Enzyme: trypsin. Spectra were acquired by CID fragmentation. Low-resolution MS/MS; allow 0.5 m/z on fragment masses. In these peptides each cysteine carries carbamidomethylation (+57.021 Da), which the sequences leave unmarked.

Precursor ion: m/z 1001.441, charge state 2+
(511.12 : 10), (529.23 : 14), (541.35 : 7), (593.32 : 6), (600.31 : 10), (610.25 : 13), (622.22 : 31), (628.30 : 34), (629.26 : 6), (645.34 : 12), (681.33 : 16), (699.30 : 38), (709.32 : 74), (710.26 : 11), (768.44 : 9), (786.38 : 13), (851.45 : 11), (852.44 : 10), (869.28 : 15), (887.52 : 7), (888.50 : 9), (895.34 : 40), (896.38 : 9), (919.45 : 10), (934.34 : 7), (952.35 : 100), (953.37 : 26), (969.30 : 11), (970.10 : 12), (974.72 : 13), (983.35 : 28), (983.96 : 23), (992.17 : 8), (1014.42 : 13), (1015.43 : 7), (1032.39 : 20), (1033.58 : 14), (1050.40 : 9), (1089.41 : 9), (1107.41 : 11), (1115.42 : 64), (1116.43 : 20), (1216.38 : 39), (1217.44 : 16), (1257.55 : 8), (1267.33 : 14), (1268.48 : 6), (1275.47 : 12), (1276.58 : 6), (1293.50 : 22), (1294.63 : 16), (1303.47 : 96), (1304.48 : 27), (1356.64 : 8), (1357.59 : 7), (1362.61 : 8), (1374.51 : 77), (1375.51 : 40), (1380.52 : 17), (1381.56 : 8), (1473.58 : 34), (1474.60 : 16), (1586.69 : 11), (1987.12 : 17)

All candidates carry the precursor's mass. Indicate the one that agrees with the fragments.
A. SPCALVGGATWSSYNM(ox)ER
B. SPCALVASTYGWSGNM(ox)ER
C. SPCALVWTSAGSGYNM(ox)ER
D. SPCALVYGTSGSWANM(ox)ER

Answer: B
Matches among the b and y ions: 5 for A, 19 for B, 6 for C and 5 for D.

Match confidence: very high
Assigned peaks: 622.22 = y5; 709.32 = y6; 895.34 = y7; 952.35 = y8; 1115.42 = y9; 1216.38 = y10; 1303.47 = y11; 1374.51 = y12; 1473.58 = y13; 1586.69 = y14; 529.23 = b5; 628.30 = b6; 699.30 = b7; 786.38 = b8; 887.52 = b9; 1050.40 = b10; 1107.41 = b11; 1293.50 = b12; 1380.52 = b13; 934.34 = y8-H2O; 1356.64 = y12-H2O; 511.12 = b5-H2O; 610.25 = b6-H2O; 681.33 = b7-H2O; 768.44 = b8-H2O; 869.28 = b9-H2O; 1032.39 = b10-H2O; 1089.41 = b11-H2O; 1275.47 = b12-H2O; 1362.61 = b13-H2O; 600.31 = a6; 629.26 = b6 isotope; 710.26 = y6 isotope; 896.38 = y7 isotope; 953.37 = y8 isotope; 1033.58 = b10-H2O isotope; 1116.43 = y9 isotope; 1217.44 = y10 isotope; 1276.58 = b12-H2O isotope; 1294.63 = b12 isotope; 1304.48 = y11 isotope; 1375.51 = y12 isotope; 1381.56 = b13 isotope; 1474.60 = y13 isotope